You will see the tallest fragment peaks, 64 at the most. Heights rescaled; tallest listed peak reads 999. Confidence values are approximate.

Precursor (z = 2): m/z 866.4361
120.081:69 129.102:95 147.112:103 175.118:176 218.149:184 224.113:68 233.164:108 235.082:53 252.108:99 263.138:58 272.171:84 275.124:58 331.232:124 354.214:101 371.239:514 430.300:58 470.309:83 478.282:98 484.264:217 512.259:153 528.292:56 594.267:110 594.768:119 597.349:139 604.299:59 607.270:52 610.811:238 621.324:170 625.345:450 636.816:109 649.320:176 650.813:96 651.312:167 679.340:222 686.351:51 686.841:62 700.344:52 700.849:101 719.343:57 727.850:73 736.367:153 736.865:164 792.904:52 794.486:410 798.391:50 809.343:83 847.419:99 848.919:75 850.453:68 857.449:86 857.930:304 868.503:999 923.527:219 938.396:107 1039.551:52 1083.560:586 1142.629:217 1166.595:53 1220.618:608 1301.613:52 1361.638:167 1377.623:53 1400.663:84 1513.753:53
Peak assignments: {"y1 +R": 175.118, "y3 +PV": 371.239, "y4 +V": 470.309, "y7 +PNL": 794.486, "y8 +E": 923.527, "y9 +C[+57.0215]": 1083.560, "y10 +H": 1220.618, "y10^2": 610.811, "y11^2 +H": 679.340, "y12^2 +N": 736.367, "y13^2 +I": 792.904, "b4": 512.259, "b5 +H": 649.320, "b6 +C[+57.0215]": 809.343, "b7 +E": 938.396, "b11": 1361.638, "y3-17": 354.214, "y12-17^2": 727.850, "a2": 233.164, "a4": 484.264, "a5": 621.324, "precursor-17^2": 857.930, "internal NH-28": 224.113, "internal NH": 252.108, "internal HH": 275.124, "immonium F": 120.081, "y12^2 13C": 736.865}
Sequence: FINHHC[+57.0215]EPNLVPVR
P(correct): 99%
Calculated mass: 1730.8675 Da; Precursor error: -5.7 ppm; Matched intensity: 55%; Source protein: Histone-lysine N-methyltransferase EHMT1 (EHMT1, Q9H9B1); Residues: 1198-1211; Organism: Homo sapiens; Measured neutral mass: 1730.858 Da

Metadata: The sample was obtained from Homo sapiens. Protease used: trypsin. For these spectra the fragmentation method was HCD.